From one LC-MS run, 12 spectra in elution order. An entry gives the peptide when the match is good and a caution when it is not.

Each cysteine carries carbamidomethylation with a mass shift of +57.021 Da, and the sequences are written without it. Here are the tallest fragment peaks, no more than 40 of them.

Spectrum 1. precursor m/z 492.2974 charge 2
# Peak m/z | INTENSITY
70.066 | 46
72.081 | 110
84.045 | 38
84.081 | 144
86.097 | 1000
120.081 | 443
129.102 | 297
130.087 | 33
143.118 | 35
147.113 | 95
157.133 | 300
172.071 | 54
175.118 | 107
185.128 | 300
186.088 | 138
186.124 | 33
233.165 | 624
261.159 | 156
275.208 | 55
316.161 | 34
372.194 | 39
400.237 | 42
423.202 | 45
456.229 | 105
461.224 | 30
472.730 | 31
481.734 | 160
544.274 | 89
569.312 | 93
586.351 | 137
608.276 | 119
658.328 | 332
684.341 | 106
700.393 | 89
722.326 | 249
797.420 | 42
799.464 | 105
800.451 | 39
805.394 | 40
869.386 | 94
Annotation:
147.113,y(1) +K
275.208,y(2) +K
586.351,y(5) +PVD
700.393,y(6) +N
799.464,y(7) +V
400.237,y(7)++
185.128,b(2) +AI
129.102,y(1)-H2O
130.087,y(1)-NH3
157.133,a(2)
70.066,Imm-P
72.081,Imm-V
84.081,Imm-K-NH3
86.097,Imm-L/I
Shortlist: {"AIVNPVDKK": 0.85, "anything else": 0.15}
Protein match: Adenylate kinase (PSYICH_LOCUS9111, A0A9P0CV21)

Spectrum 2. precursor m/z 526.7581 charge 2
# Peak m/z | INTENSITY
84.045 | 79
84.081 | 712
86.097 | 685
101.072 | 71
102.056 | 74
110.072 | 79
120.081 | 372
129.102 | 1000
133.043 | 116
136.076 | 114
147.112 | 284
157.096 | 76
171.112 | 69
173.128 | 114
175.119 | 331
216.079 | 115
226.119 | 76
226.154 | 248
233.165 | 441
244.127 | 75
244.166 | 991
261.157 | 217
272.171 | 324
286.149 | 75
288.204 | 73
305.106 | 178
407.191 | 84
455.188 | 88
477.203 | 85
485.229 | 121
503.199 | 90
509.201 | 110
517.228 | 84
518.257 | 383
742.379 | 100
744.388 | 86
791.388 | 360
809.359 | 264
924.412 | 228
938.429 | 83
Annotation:
147.112,y(1) +K
244.166,y(2) +P
924.412,y(7)
244.127,b(2) +KD
407.191,b(3) +Y
809.359,b(6) +CLE
129.102,y(1)-H2O
226.154,y(2)-H2O
791.388,y(6)-H2O
226.119,b(2)-H2O
84.045,Imm-E-H2O
84.081,Imm-K-NH3
86.097,Imm-L/I
102.056,Imm-E
133.043,Imm-C(cam)
136.076,Imm-Y
Shortlist: {"KDYCLEPK": 0.75, "anything else": 0.25}

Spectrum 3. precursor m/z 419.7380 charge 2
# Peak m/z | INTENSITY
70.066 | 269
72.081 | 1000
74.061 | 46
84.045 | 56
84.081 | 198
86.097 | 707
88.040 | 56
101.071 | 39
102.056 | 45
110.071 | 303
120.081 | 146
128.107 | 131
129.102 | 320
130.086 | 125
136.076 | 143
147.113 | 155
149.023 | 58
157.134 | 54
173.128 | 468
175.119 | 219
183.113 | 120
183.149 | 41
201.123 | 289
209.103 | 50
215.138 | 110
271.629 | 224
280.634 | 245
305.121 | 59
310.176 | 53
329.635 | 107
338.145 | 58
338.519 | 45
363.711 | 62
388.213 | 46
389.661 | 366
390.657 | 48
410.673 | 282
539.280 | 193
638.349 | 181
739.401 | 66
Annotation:
147.113,y(1) +K
310.176,y(2) +Y
539.280,y(4) +TQ
638.349,y(5) +V
739.401,y(6) +T
201.123,b(2) +VT
129.102,y(1)-H2O
130.086,y(1)-NH3
183.113,b(2)-H2O
173.128,a(2)
72.081,Imm-V
74.061,Imm-T
84.045,Imm-Q-NH3
84.081,Imm-K-NH3
101.071,Imm-Q
136.076,Imm-Y
Shortlist: {"VTVTQYK": 0.90}
Protein match: Tubulin polymerization-promoting protein homolog (PSYICH_LOCUS12262, A0A9P0D5M3)

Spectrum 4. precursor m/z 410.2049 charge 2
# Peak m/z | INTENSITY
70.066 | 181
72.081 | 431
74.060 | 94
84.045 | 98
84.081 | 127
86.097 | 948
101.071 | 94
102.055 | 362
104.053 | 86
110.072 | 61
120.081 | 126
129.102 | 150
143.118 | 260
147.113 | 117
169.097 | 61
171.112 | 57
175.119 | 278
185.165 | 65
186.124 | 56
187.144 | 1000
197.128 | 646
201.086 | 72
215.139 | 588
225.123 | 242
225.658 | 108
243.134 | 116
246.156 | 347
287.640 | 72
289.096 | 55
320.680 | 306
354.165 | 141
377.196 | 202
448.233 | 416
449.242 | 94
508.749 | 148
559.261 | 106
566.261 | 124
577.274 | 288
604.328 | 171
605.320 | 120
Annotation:
175.119,y(1) +R
246.156,y(2) +A
377.196,y(3) +M
448.233,y(4) +A
577.274,y(5) +E
243.134,b(2) +EL
559.261,y(5)-H2O
225.123,b(2)-H2O
354.165,b(3)-H2O
102.055,a(1)
215.139,a(2)
201.086,internal EA
84.045,Imm-E-H2O
86.097,Imm-L/I
104.053,Imm-M
Shortlist: {"ELEAMAR": 0.90}
Protein match: ATP synthase F(0) complex subunit e, mitochondrial (PSYICH_LOCUS9046, A0A9P0CTY7)

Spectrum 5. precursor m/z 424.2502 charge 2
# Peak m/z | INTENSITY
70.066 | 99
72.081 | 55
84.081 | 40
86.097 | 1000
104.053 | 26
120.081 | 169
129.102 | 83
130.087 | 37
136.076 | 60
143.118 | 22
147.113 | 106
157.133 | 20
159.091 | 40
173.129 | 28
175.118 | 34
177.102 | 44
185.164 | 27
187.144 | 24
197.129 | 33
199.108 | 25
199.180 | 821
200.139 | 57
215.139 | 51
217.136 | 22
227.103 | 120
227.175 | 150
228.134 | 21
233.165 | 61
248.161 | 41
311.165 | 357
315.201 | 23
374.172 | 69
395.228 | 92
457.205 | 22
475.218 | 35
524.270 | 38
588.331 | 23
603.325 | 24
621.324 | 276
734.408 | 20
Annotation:
147.113,y(1) +K
248.161,y(2) +T
395.228,y(3) +F
524.270,y(4) +E
621.324,y(5) +P
311.165,y(5)++
734.408,y(6) +I
227.175,b(2) +LI
129.102,y(1)-H2O
130.087,y(1)-NH3
199.180,a(2)
199.108,internal PE-CO
227.103,internal PE
374.172,internal PEF
475.218,internal PEFT
70.066,Imm-P
84.081,Imm-K-NH3
86.097,Imm-L/I
120.081,Imm-F
Shortlist: {"LIPEFTK": 0.95}
Protein match: 1-Cys peroxiredoxin (PSYICH_LOCUS8842, A0A9P0GD88)

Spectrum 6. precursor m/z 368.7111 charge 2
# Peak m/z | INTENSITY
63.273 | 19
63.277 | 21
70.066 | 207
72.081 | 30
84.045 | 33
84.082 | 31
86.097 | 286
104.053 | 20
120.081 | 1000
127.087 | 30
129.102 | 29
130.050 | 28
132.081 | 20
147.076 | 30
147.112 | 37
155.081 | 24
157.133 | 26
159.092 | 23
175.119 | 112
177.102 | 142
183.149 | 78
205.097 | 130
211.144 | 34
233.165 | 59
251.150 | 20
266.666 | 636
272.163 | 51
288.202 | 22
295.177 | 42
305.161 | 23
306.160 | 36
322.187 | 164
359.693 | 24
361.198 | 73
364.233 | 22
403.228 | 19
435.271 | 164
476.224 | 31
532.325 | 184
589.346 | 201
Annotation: no ion series assigned
Shortlist: no reliable match

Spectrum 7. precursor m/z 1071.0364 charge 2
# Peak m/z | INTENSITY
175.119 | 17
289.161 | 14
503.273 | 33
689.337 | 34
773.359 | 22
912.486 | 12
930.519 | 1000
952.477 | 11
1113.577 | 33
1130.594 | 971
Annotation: no ion series assigned
Shortlist: none found

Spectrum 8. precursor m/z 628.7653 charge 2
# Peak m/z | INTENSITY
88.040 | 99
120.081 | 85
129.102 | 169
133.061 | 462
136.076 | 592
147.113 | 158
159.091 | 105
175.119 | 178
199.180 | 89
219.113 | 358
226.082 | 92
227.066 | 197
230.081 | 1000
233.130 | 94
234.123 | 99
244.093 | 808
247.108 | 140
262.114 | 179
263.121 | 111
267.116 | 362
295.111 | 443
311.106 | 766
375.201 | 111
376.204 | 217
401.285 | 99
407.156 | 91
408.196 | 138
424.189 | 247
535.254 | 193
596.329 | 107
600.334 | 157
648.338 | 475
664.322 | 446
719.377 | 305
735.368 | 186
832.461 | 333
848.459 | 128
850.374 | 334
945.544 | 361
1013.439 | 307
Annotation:
147.113,y(1) +K
535.254,y(4) +CLD
850.374,y(6) +WE
1013.439,y(7) +Y
244.093,b(2) +DQ
407.156,b(3) +Y
129.102,y(1)-H2O
226.082,b(2)-H2O
227.066,b(2)-NH3
88.040,a(1)
136.076,Imm-Y
159.091,Imm-W
Shortlist: {"DQYWECLDK": 0.75, "anything else": 0.25}
Likely co-fragmented peptide: YM(ox)ILAPATMTK, 2+, precursor 628.33. Ions: b(2) 311.106, b(3) 424.189, y(6) 648.338, y(7) 719.377, y(8) 832.461, y(9) 945.544

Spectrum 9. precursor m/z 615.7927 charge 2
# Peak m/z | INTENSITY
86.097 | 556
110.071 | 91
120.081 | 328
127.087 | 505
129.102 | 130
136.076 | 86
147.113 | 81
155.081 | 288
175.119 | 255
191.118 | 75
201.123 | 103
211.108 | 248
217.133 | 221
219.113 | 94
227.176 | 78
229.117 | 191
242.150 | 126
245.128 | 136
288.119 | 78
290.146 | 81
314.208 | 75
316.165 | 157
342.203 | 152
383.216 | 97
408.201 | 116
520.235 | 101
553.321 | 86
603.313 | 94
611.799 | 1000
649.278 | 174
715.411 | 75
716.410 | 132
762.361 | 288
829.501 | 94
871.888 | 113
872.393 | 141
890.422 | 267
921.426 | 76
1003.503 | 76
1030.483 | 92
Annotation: no ion series assigned
Shortlist: none found

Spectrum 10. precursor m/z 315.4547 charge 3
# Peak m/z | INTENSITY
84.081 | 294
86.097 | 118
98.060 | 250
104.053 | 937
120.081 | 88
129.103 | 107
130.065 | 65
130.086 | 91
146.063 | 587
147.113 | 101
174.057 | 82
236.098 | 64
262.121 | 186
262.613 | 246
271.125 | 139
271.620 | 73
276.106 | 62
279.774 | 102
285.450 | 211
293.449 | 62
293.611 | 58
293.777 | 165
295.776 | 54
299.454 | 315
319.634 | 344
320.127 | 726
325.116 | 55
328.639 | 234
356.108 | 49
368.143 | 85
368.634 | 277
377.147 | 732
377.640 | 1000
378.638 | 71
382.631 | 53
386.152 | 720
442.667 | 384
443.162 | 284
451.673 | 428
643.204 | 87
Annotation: no ion series assigned
Shortlist: unassigned

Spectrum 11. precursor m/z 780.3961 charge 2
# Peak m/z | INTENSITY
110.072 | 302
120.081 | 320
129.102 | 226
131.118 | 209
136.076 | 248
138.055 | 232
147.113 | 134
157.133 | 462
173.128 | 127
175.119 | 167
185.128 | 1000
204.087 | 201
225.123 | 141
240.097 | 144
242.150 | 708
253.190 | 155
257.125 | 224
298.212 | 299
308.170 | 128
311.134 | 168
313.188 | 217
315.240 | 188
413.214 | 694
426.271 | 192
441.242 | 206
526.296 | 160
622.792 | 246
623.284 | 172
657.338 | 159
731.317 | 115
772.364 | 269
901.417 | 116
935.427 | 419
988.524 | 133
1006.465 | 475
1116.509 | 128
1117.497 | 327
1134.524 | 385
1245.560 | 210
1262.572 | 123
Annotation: no ion series assigned
Shortlist: unknown

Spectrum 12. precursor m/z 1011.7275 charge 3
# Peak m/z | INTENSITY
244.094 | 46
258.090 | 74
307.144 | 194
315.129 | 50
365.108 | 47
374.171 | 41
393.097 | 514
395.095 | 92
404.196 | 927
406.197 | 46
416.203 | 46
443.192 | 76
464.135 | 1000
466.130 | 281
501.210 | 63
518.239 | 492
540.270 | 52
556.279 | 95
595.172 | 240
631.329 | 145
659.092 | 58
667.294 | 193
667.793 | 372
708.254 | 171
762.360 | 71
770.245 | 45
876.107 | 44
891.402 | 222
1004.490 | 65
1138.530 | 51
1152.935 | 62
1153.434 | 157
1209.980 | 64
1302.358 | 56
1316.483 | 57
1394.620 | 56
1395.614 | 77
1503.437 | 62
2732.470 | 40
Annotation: no ion series assigned
Shortlist: no peptide assigned

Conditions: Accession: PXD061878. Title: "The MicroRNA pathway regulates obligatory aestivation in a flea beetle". Taxonomy: Psylliodes chrysocephalus. Experimental condition: material: whole body, adult females (pool of 4). Enzyme used for proteolysis: trypsin. Mass spectrometer: Q Exactive. Fragmentation method: HCD.